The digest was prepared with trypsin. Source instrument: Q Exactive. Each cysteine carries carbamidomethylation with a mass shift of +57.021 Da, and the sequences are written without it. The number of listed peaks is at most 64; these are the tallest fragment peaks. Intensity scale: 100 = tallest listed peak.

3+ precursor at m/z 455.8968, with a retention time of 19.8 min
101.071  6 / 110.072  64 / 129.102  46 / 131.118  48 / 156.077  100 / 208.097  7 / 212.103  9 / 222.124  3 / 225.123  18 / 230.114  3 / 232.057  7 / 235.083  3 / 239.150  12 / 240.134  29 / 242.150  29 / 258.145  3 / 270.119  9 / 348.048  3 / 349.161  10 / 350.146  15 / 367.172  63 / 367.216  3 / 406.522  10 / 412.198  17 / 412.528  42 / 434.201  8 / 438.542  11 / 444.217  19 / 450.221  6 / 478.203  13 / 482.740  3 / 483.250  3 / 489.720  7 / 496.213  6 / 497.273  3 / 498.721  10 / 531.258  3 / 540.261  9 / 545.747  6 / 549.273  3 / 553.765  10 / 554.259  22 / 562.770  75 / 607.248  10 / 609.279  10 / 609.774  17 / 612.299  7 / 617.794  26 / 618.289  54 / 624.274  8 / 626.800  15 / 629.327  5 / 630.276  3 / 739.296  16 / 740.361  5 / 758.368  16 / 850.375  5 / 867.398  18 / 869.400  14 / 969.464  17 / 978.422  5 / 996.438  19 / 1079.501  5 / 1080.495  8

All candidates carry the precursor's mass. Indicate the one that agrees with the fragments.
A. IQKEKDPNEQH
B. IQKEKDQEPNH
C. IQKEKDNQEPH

B, IQKEKDQEPNH. Matched b and y fragment ions: 10 for A, 13 for B and 10 for C.

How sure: near certain, 99%
Peak labels:
immonium Q	101.071
immonium H	110.072
y1	156.077
internal-PN	212.103
b2-NH3	225.123
internal-KE-H2O	240.134
b2	242.150
internal-KE	258.145
y2	270.119
y3-H2O	349.161
y3-NH3	350.146
y3	367.172
y7²⁺	434.201
precursor-NH3³⁺	450.221
y4-H2O	478.203
y8-H2O²⁺	489.720
y4	496.213
y8²⁺	498.721
y9-H2O²⁺	553.765
y9-NH3²⁺	554.259
y9²⁺	562.770
y5-NH3	607.248
y10-H2O²⁺	617.794
y10-NH3²⁺	618.289
y5	624.274
y10²⁺	626.800
y6	739.296
y7-NH3	850.375
y7	867.398
y8-H2O	978.422
y8	996.438